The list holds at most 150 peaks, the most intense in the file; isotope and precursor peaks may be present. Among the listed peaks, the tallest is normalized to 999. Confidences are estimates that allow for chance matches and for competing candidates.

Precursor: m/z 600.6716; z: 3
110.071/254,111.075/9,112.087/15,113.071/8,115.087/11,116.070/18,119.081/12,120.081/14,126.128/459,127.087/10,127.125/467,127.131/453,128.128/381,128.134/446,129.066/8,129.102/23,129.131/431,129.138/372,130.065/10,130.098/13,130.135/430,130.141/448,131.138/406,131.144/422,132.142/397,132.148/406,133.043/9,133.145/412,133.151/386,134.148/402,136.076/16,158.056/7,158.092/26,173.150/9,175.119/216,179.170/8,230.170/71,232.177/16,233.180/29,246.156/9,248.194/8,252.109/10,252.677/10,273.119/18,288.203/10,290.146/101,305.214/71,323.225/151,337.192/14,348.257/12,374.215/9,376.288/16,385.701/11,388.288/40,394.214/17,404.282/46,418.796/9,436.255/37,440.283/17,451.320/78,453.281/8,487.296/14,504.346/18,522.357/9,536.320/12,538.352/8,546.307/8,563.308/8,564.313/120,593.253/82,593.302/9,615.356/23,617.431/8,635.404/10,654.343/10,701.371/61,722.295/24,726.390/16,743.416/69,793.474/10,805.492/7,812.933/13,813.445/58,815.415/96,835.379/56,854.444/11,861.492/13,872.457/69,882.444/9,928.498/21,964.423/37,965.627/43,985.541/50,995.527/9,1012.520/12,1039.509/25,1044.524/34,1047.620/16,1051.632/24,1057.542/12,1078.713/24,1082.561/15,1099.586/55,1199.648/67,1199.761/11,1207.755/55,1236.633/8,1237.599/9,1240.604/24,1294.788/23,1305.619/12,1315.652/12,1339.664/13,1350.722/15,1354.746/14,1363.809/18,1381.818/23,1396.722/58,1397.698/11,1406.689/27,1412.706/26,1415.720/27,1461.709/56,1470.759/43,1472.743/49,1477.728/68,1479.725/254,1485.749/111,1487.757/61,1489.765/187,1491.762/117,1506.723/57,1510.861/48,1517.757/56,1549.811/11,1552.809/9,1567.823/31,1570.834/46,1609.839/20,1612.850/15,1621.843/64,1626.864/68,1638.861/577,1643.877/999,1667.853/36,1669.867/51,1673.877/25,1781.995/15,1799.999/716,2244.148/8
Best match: [+304.2071]-VK[+304.2071]ELESSEDR
Confidence: 90%
Modifications: a TMTpro tag on the N-terminus and a TMTpro tag on K2
Molecular formula: C64[13C]14H132N16[15N]4O27
Monoisotopic mass: 1798.9922 Da
Intensity explained: 62%
Bonds covered: 9 of 9
From protein: Leucine zipper protein 1 (Luzp1, Q9ESV1)
Position in protein: 162-171
Order not fixed by the main ion series: none
Peak assignments: 112.09 [R-NH3 immonium] | 126.13 [reporter] | 127.13 [reporter] | 127.13 [reporter] | 128.13 [reporter] | 128.13 [reporter] | 129.13 [reporter] | 129.14 [reporter] | 130.14 [reporter] | 130.14 [reporter] | 131.14 [reporter] | 131.14 [reporter] | 132.14 [reporter] | 132.15 [reporter] | 133.15 [reporter] | 133.15 [reporter] | 134.15 [reporter] | 158.09 [y1-NH3] | 175.12 [y1] | 273.12 [y2-NH3] | 290.15 [y2] | 305.21 [whole tag] | 376.29 [a1] | 404.28 [b1] | 418.80 [b2++] | 593.25 [y5] | 722.30 [y6] | 813.45 [b9++] | 835.38 [y7] | 964.42 [y8] | 965.63 [b3] | 1078.71 [b4] | 1207.76 [b5] | 1294.79 [b6] | 1363.81 [b7-H2O] | 1381.82 [b7] | 1396.72 [y9] | 1510.86 [b8] | 1800.00 [prec]

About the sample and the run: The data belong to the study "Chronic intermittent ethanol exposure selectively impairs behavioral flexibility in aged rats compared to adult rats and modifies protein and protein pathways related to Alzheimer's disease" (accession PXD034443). Sample species: Rattus norvegicus. Sample conditions: material: hippocampus; time: young adult (8 weeks old at start); tmt mix: ethanol gavage and water gavage rats; fraction: 22. Digest: trypsin. The instrument in this experiment was Q Exactive HF.